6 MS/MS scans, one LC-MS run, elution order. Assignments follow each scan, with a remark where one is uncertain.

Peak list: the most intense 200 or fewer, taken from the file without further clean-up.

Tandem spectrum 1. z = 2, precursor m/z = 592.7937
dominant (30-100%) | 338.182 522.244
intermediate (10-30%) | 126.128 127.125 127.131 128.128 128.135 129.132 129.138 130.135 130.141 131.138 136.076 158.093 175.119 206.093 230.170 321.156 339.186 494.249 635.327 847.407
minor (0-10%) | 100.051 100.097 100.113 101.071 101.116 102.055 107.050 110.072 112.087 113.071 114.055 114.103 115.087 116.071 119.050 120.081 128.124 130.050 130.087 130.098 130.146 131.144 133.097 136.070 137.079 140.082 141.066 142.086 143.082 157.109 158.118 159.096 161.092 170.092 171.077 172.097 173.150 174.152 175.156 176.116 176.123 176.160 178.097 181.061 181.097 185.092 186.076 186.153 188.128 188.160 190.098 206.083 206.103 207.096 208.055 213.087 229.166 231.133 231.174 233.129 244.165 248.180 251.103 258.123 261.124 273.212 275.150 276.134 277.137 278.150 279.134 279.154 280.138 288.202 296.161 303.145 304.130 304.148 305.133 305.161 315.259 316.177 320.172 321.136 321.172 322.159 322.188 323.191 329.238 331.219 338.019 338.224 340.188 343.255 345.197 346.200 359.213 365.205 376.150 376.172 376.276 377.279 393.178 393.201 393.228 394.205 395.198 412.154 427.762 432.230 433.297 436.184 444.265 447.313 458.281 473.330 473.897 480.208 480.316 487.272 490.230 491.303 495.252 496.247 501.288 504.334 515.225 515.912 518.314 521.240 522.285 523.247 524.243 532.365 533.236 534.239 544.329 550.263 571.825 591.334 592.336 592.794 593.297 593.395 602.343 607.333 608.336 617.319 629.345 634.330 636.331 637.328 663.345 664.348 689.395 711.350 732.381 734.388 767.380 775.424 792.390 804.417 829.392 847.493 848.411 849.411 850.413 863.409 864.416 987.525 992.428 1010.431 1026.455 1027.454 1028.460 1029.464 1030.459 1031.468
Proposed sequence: (tmt)-M(diox)ELPDYR
Reliability: good, 90%
Peaks accounted for: 338.182 y2; 522.244 b2; 175.119 y1; 230.170 intact tag; 847.407 b5; 339.186 y2 13C; 130.141 reporter ion; 129.132 reporter ion; 635.327 b3; 130.135 reporter ion; 128.135 reporter ion; 128.128 reporter ion; 136.076 Imm-Y; 129.138 reporter ion; 321.156 y2-NH3; 126.128 reporter ion; 494.249 a2; 127.131 reporter ion; 158.093 y1-NH3; 127.125 reporter ion; 131.138 reporter ion; 393.201 b1; 848.411 b5 13C; 523.247 b2 13C; 607.333 a3; 636.331 b3 13C; 213.087 internal PD; 112.087 Imm-R-NH3; 157.109 y1-H2O; 849.411 b5 13C2; 495.252 a2 13C; 365.205 a1; 320.172 y2-H2O; 322.159 y2-NH3 13C; 176.123 y1 13C; 608.336 a3 13C; 231.174 intact tag 13C; 340.188 internal ELP; 592.794 precursor²⁺; 533.236 y4-NH3; 394.205 b1 13C; 137.079 Imm-Y 13C; 663.345 y5; 732.381 b4; 102.055 Imm-E; 550.263 y4; 593.297 precursor²⁺ 13C; 664.348 y5 13C; 376.150 internal PDY; 534.239 y4-NH3 13C; 159.096 y1-NH3 13C; 185.092 internal PD-CO; 131.144 reporter ion; 321.172 y2-H2O 13C; 128.124 reporter ion; 130.146 reporter ion; 792.390 y6; 850.413 b5 13C3; 617.319 b3-H2O; 829.392 b5-H2O; 436.184 y3-NH3

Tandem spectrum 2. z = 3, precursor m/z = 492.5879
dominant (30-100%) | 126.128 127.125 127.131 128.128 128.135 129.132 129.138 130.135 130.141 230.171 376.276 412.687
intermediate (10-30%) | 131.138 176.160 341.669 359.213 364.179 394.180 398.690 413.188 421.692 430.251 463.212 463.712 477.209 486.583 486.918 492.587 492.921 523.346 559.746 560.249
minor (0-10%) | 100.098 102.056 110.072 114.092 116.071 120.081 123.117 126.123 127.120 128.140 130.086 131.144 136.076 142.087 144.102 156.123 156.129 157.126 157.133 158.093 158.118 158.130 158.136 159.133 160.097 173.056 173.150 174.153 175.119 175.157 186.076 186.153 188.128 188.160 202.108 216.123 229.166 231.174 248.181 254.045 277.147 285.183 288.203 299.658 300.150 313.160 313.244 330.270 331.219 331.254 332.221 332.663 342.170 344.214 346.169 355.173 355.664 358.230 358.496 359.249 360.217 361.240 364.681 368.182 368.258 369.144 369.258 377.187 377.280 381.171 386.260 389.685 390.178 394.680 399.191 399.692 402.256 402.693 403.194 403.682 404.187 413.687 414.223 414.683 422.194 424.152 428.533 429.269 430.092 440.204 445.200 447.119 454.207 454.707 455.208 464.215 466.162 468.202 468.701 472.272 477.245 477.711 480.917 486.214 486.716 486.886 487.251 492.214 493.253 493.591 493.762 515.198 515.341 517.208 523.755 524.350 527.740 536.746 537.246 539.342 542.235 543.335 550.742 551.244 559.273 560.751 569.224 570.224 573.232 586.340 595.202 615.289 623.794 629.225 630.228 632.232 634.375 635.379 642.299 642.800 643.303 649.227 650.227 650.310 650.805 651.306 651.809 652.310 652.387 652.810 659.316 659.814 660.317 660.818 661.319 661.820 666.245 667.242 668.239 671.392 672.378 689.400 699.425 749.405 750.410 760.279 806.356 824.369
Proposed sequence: unassigned

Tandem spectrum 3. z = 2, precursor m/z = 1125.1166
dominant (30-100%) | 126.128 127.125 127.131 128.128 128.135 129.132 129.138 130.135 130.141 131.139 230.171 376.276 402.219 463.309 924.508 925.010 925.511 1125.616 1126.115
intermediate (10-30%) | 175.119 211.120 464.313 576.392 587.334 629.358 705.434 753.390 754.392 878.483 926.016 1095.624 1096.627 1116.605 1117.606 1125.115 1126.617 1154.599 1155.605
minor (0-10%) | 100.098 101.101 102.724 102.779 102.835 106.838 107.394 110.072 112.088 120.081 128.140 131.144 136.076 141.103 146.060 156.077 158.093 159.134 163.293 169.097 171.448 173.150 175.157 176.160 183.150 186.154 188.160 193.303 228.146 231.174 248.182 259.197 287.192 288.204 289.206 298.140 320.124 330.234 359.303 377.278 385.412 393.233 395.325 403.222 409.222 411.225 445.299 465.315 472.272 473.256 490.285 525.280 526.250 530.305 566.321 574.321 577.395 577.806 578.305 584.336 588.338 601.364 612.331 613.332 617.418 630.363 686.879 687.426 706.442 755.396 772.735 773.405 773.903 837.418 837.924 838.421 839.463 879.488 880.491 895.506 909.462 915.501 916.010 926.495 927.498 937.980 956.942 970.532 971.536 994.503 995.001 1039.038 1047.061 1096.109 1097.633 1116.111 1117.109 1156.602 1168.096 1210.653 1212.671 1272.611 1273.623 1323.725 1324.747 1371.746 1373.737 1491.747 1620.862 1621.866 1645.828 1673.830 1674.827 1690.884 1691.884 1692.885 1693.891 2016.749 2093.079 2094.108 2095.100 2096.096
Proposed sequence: (tmt)-GDARPAEIDSLW(kyn)EISK(tmt)
Reliability: good, 90%
Peaks accounted for: 230.171 intact tag; 925.010 y14²⁺ 13C; 130.135 reporter ion; 129.132 reporter ion; 129.138 reporter ion; 128.135 reporter ion; 128.128 reporter ion; 463.309 y2; 130.141 reporter ion; 126.128 reporter ion; 1126.115 precursor²⁺ 13C2; 402.219 b2; 127.125 reporter ion; 924.508 y14²⁺; 127.131 reporter ion; 925.511 y14²⁺ 13C2; 1125.616 precursor²⁺ 13C; 376.276 y1; 131.139 reporter ion; 1095.624 y7; 1154.599 b9; 576.392 y3; 1125.115 precursor²⁺; 1096.627 y7 13C; 1126.617 precursor²⁺ 13C3; 878.483 y5-NH3; 1155.605 b9 13C; 1117.606 precursor-NH3²⁺ 13C2; 926.016 y14²⁺ 13C3; 464.313 y2 13C; 629.358 b4; 705.434 y4; 1116.605 precursor-NH3²⁺; 577.395 y3 13C; 612.331 b4-NH3; 926.495 b7; 1117.109 precursor-NH3²⁺ 13C; 577.806 b9²⁺; 1156.602 b9 13C2; 1097.633 y7 13C2; 231.174 intact tag 13C; 287.192 b1; 403.222 b2 13C; 228.146 internal AR; 895.506 y5; 377.278 y1 13C; 879.488 y5-NH3 13C; 1674.827 b13 13C; 1621.866 y12 13C; 1620.862 y12; 1116.111 precursor-H2O²⁺; 298.140 internal PAE; 473.256 b3; 909.462 b7-NH3; 169.097 internal PA; 411.225 internal PAEI; 915.501 y14-H2O²⁺; 141.103 internal PA-CO; 927.498 b7 13C; 1673.830 b13; 706.442 y4 13C; 601.364 a4; 630.363 b4 13C; 320.124 internal W(kyn)E; 1645.828 a13; 1210.653 y8; 613.332 b4-NH3 13C; 1323.725 y9; 445.299 y2-H2O; 259.197 a1; 526.250 internal PAEID; 131.144 reporter ion; 837.418 b13²⁺; 465.315 y2 13C2; 880.491 y5-NH3 13C2; 916.010 y14-H2O²⁺ 13C; 687.426 y4-H2O; 578.305 b9²⁺ 13C; 128.140 reporter ion; 112.088 Imm-R-NH3

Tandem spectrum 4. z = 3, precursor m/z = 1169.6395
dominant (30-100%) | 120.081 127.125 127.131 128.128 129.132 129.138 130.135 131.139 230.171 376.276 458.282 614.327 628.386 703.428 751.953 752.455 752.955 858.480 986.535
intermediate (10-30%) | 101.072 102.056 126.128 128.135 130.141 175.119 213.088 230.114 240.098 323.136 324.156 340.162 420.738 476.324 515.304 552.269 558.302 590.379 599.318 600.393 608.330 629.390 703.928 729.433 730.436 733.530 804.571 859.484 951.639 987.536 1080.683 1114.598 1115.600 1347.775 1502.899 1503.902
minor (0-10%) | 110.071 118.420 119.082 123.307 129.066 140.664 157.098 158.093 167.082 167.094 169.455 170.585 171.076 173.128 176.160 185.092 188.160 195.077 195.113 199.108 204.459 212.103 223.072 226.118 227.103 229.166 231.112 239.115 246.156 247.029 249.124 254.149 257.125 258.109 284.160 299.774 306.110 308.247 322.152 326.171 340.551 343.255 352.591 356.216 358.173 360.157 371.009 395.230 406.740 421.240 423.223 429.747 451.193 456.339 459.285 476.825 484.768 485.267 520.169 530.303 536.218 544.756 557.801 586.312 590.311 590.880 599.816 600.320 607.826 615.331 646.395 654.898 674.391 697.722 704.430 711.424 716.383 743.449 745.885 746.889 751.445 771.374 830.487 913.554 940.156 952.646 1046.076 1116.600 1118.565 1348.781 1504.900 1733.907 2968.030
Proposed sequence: (tmt)-K(succ)GLTEQQTQFTSLPDPPEVEFAK(tmt)K(tmt) with an M+1 precursor
Reliability: good, 90%
Peaks accounted for: 751.953 y9²⁺; 230.171 intact tag; 127.131 reporter ion; 752.455 y9²⁺ 13C; 127.125 reporter ion; 628.386 b3; 752.955 y9²⁺ 13C2; 131.139 reporter ion; 129.132 reporter ion; 986.535 b6; 129.138 reporter ion; 376.276 y1; 458.282 b1; 858.480 b5; 128.128 reporter ion; 703.428 y8²⁺; 130.135 reporter ion; 120.081 Imm-F; 128.135 reporter ion; 729.433 b4; 703.928 y8²⁺ 13C; 1503.902 y9 13C; 515.304 b2; 130.141 reporter ion; 213.088 internal PD; 859.484 b5 13C; 240.098 internal EQ-H2O; 1502.899 y9; 951.639 y4; 230.114 internal QT; 987.536 b6 13C; 590.379 y6²⁺; 420.738 b5-H2O²⁺; 629.390 b3 13C; 324.156 internal PPE; 340.162 internal QQT-H2O; 476.324 y4²⁺; 599.318 b8-H2O²⁺; 1114.598 b7; 600.393 a3; 608.330 b8²⁺; 733.530 y2; 126.128 reporter ion; 730.436 b4 13C; 804.571 y3; 552.269 internal PPEVE; 101.072 Imm-Q; 558.302 b7²⁺ 13C; 1080.683 y5; 102.056 Imm-E; 1115.600 b7 13C; 212.103 internal QT-H2O; 1504.900 y9 13C2; 557.801 b7²⁺; 590.880 y6²⁺ 13C; 227.103 internal PE; 952.646 y4 13C; 358.173 internal QQT; 711.424 b4-H2O; 257.125 internal QQ; 704.430 y8²⁺ 13C2; 459.285 b1 13C; 356.216 b4-H2O²⁺; 654.898 y7²⁺; 830.487 a5; 249.124 internal FT; 476.825 y4²⁺ 13C; 1116.600 b7 13C2; 745.885 b10²⁺; 195.113 internal PP; 326.171 internal LPD; 185.092 internal PD-CO; 484.768 b6-H2O²⁺; 599.816 b8-H2O²⁺ 13C; 485.267 b6-H2O²⁺ 13C; 423.223 internal LPDP; 258.109 internal EQ; 421.240 b5-H2O²⁺ 13C; 429.747 b5²⁺; 231.112 internal FT-H2O; 199.108 internal PE-CO

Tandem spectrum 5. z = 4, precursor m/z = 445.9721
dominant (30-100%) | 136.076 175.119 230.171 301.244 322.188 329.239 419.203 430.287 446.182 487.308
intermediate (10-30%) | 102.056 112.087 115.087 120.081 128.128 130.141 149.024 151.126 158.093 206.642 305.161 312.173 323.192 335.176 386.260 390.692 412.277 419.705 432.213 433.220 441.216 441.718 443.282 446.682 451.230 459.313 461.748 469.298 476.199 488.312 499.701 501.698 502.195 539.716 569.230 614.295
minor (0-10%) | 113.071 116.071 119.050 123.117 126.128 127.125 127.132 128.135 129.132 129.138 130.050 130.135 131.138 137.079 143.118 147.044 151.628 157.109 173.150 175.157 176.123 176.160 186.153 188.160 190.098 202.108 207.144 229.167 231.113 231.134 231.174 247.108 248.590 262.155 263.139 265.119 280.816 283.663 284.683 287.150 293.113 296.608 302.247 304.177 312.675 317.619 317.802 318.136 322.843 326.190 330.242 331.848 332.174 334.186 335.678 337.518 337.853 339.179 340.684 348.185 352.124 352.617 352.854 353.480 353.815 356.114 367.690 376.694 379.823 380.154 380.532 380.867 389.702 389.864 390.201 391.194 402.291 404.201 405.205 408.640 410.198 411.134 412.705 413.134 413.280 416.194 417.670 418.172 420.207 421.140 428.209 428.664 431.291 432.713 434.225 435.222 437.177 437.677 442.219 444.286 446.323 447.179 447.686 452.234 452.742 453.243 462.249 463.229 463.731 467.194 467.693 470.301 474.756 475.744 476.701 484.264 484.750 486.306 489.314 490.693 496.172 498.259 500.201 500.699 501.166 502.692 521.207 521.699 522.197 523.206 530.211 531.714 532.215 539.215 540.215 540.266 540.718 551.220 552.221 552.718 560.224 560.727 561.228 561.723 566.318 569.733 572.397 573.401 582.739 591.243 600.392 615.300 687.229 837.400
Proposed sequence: (tmt)-VTGLTEGLEYEFR + a calcium ion in place of two protons (+37.947 Da) (site open)
Reliability: good, 90%
Peaks accounted for: 487.308 b3; 230.171 intact tag; 322.188 y2; 329.239 b1; 136.076 Imm-Y; 175.119 y1; 301.244 a1; 430.287 b2; 120.081 Imm-F; 158.093 y1-NH3; 488.312 b3 13C; 433.220 y3-H2O; 412.277 b2-H2O; 451.230 y3; 476.199 y7²⁺; 469.298 b3-H2O; 614.295 y4; 102.056 Imm-E; 128.128 reporter ion; 323.192 y2 13C; 112.087 Imm-R-NH3; 459.313 a3; 305.161 y2-NH3; 130.141 reporter ion; 129.132 reporter ion; 127.132 reporter ion; 531.714 y8-H2O²⁺; 126.128 reporter ion; 467.194 y7-H2O²⁺; 330.242 b1 13C; 600.392 b4; 431.291 b2 13C; 130.135 reporter ion; 129.138 reporter ion; 467.693 y7-H2O²⁺ 13C; 572.397 a4; 127.125 reporter ion; 476.701 y7²⁺ 13C; 157.109 y1-H2O; 532.215 y8-H2O²⁺ 13C; 591.243 y9²⁺; 434.225 y3-H2O 13C; 128.135 reporter ion; 452.234 y3 13C; 402.291 a2; 231.174 intact tag 13C; 293.113 internal YE; 137.079 Imm-Y 13C; 470.301 b3-H2O 13C; 302.247 a1 13C; 304.177 y2-H2O; 176.123 y1 13C; 615.300 y4 13C; 131.138 reporter ion; 413.280 b2-H2O 13C; 489.314 b3 13C2; 501.166 internal GLE(ca)Y; 265.119 internal YE-CO; 573.401 a4 13C

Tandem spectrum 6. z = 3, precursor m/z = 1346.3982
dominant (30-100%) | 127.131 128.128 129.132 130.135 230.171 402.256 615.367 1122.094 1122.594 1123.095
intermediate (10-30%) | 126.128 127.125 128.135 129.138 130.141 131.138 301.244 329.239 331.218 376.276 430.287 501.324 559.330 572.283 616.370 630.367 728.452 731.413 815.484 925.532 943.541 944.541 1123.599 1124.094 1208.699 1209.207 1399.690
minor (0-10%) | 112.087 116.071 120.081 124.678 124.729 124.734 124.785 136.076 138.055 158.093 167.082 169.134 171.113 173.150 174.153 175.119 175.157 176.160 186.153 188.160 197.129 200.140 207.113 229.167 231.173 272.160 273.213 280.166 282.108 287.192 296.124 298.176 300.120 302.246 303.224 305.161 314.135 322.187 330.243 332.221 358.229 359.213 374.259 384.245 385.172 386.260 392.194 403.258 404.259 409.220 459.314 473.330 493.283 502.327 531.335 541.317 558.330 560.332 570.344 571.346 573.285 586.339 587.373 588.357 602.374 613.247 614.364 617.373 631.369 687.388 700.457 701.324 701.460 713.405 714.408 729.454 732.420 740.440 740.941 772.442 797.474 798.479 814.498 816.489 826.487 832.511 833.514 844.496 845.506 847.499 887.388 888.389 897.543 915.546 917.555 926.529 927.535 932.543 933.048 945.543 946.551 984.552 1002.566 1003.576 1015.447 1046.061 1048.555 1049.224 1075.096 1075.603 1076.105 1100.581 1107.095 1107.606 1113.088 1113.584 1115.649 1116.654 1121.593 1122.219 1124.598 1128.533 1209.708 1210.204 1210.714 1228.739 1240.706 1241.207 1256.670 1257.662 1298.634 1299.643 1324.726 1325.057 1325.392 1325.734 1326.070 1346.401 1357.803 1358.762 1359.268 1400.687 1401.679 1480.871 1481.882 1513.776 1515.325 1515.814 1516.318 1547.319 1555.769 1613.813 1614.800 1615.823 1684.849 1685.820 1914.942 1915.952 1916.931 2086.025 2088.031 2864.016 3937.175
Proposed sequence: (tmt)-TAVNISQPSEPSDPVTILAEN(deam)VPPRIELSVEM(ox)K(tmt) with an M+1 precursor
Reliability: fair, 65%
Competing matches: (tmt)-TAVNISQPSEPSDPVTILAENVPPRIELSVEM(ox)K(tmt) with an M+2 precursor, speculative, 20%
A deamidated peptide is hard to tell from a heavier isotope of the unmodified one.
Peaks accounted for (top candidate): 230.171 intact tag; 615.367 b4; 127.131 reporter ion; 130.135 reporter ion; 129.132 reporter ion; 128.128 reporter ion; 402.256 b2; 127.125 reporter ion; 128.135 reporter ion; 129.138 reporter ion; 501.324 b3; 943.541 b7; 331.218 b1; 728.452 b5; 131.138 reporter ion; 130.141 reporter ion; 376.276 y1; 616.370 b4 13C; 126.128 reporter ion; 925.532 b7-H2O; 944.541 b7 13C; 815.484 b6; 459.314 y2-CH4SO; 729.454 b5 13C; 473.330 a3; 700.457 a5; 945.543 b7 13C2; 231.173 intact tag 13C; 1325.057 precursor-CH4SO³⁺ 13C; 374.259 a2; 1515.325 y26-CH4SO²⁺; 303.224 a1; 926.529 b7-H2O 13C; 403.258 b2 13C; 797.474 b6-H2O; 816.489 b6 13C; 1324.726 precursor-CH4SO³⁺; 1241.207 y20²⁺; 915.546 a7; 617.373 b4 13C2; 314.135 internal PSE; 798.479 b6-H2O 13C; 280.166 internal PVT-H2O; 587.373 a4; 296.124 internal PSE-H2O; 502.327 b3 13C; 927.535 b7-H2O 13C2; 1256.670 b10; 1325.392 precursor-CH4SO³⁺ 13C2; 282.108 internal PSD-H2O; 740.440 y11-CH4SO²⁺; 300.120 internal PSD; 701.460 a5 13C; 384.245 b2-H2O; 740.941 y11-CH4SO²⁺ 13C; 298.176 internal PVT; 613.247 internal PSEPSD; 1325.734 precursor-CH4SO³⁺ 13C3; 588.357 y3-CH4SO; 112.087 Imm-R-NH3; 946.551 b7 13C3; 1547.319 y26²⁺; 332.221 b1 13C; 772.442 y11²⁺; 404.259 b2 13C2; 1257.662 b10 13C

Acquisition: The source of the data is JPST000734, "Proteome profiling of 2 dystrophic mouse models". The sample derives from Mus musculus. Recorded for this sample: strain: C57BL/6 background; material: tibialis anterior muscle; health: mixed: healthy and Duchenne muscular dystrophy models; time: 16 weeks of age; multiplexed genotypes: wild type, mdx, mdx52 (3 mice each); fraction: IEF fraction 34. Cleavage enzyme: trypsin. Mass spectrometer: Q Exactive. Fragmentation method: HCD.